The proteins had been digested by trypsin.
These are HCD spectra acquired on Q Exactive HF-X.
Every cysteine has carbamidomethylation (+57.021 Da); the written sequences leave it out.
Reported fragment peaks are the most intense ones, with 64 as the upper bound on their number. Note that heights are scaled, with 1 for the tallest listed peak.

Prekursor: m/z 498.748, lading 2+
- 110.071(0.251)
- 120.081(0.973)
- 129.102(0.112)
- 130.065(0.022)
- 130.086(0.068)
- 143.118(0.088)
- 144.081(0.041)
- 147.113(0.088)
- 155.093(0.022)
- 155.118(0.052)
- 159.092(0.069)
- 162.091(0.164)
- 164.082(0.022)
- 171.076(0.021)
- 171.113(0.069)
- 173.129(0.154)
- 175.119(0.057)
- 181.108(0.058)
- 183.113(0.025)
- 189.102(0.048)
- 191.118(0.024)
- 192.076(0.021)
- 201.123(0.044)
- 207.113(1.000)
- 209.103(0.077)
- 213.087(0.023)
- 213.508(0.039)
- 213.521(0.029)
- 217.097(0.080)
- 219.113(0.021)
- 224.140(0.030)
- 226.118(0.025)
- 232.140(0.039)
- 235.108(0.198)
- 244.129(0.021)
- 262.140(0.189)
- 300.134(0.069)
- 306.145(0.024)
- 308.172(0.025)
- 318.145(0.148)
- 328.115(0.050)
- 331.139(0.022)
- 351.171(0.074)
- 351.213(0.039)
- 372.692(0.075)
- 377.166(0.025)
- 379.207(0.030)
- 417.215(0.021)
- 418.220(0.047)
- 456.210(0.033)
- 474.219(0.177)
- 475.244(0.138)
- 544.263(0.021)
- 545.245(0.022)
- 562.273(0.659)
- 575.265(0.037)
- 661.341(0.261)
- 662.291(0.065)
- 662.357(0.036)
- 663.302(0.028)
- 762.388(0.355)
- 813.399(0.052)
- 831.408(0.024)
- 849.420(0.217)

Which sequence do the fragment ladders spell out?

Precursor neutral mass is 995.481 Da (m/z 498.748, charge state 2+).

With water plus a proton (19.018) as the starting point, the y ladder from the C-terminus reads:
y1 175.119: +156.101 = R
y2 232.140: +57.021 = G
y3 418.220: +186.080 = W
y4 475.244: +57.024 = G
y5 562.273: +87.029 = S
y6 661.341: +99.068 = V
y7 762.388: +101.047 = T
y8 849.420: +87.032 = S
Remaining mass between the last y ion and MH+: 147.07 = F

The peptide FSTVSGWGR is the match, with a theoretical mass of 995.482 Da.

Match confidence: very high, 99%
Fragment ions: 120.081 -> imm(F) | 159.092 -> imm(W) | 173.129 -> int TV-CO | 175.119 -> y1 | 183.113 -> int TV-H2O | 201.123 -> int TV | 207.113 -> a2 | 217.097 -> b2-H2O | 226.118 -> int VSG-H2O | 232.140 -> y2 | 235.108 -> b2 | 244.129 -> int VSG | 318.145 -> b3-H2O | 331.139 -> int SGW | 372.692 -> y7-H2O(2+) | 417.215 -> b4-H2O | 418.220 -> y3 | 475.244 -> y4 | 544.263 -> y5-H2O | 545.245 -> y5-NH3 | 562.273 -> y5 | 661.341 -> y6 | 762.388 -> y7 | 831.408 -> y8-H2O | 849.420 -> y8